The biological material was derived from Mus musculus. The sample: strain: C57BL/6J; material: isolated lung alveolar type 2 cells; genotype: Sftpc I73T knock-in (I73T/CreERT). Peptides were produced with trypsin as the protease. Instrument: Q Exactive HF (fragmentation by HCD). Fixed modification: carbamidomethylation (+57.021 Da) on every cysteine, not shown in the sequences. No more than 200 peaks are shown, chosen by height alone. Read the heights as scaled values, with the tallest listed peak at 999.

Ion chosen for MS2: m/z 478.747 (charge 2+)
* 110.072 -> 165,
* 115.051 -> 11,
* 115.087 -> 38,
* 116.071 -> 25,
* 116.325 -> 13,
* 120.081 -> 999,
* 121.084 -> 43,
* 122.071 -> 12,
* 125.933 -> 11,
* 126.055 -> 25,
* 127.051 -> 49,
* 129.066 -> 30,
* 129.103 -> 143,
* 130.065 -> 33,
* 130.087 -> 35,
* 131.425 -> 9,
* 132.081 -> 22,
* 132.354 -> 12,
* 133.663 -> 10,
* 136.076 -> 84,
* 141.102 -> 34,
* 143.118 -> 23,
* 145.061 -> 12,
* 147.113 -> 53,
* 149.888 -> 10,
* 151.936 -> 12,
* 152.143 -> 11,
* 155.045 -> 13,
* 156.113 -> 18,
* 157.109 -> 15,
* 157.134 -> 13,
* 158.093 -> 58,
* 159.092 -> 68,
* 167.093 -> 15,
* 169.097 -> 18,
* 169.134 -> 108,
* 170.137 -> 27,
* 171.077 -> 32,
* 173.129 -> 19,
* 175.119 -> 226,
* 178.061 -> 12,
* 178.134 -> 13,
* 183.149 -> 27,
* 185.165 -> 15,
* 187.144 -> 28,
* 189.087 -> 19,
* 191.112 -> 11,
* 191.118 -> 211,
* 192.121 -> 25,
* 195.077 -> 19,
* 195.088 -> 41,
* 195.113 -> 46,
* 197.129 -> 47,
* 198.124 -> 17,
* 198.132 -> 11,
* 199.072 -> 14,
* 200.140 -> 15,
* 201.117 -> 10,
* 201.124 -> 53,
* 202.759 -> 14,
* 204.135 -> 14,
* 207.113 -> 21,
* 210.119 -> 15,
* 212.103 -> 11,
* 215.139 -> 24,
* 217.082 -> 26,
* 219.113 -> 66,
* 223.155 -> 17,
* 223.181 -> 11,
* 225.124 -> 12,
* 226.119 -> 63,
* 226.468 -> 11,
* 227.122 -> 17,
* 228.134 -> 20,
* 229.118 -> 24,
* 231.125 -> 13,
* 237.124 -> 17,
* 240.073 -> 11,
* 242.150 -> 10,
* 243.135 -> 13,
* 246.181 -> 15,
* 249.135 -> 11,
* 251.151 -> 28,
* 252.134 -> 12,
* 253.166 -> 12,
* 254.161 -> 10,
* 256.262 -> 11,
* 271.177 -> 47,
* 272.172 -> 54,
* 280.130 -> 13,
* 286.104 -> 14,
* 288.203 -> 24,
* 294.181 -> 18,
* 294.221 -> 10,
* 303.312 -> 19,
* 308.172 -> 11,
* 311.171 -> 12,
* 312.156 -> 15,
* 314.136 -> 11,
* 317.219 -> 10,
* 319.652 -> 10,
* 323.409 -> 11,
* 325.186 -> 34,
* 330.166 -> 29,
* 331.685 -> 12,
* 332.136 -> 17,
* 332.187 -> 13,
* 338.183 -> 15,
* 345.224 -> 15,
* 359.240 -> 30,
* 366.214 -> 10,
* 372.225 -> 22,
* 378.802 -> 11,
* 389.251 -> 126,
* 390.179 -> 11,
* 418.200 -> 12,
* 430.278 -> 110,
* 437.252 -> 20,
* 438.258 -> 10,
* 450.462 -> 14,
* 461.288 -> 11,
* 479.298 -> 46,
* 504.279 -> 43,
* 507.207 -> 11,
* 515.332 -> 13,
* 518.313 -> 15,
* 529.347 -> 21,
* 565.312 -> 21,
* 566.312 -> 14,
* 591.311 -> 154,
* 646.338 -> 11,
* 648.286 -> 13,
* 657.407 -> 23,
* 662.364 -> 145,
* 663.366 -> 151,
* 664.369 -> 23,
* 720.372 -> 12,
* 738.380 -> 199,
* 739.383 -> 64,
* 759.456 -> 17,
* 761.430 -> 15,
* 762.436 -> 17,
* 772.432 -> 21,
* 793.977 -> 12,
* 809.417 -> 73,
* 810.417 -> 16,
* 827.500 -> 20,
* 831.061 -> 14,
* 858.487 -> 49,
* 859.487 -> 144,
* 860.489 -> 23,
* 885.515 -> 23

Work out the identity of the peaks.
175.12 → y1
288.20 → y2
389.25 → y3
504.28 → y4
591.31 → y5
738.38 → y6
809.42 → y7
219.11 → b2
157.11 → y1-H2O
158.09 → y1-NH3
271.18 → y2-NH3
372.23 → y3-NH3
720.37 → y6-H2O
191.12 → a2
338.18 → a3
187.14 → int. TL-CO
189.09 → int. DT-CO
197.13 → int. TL-H2O
199.07 → int. DT-H2O
215.14 → int. TL
217.08 → int. DT
312.16 → int. DTL-H2O
330.17 → int. DTL
120.08 → immonium F
121.08 → immonium F M+1
192.12 → a2 M+1
198.13 → int. TL-H2O M+1
739.38 → y6 M+1
810.42 → y7 M+1

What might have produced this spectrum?
FAFSDTLR
Conf.: almost certain
Also possible: none
Probable co-eluting peptide: GNWGHLDQVAALR (3+, m/z 479.59): y3 359.24, y4 430.28, y5 529.35, y6 657.41, y7 772.43, y8 885.52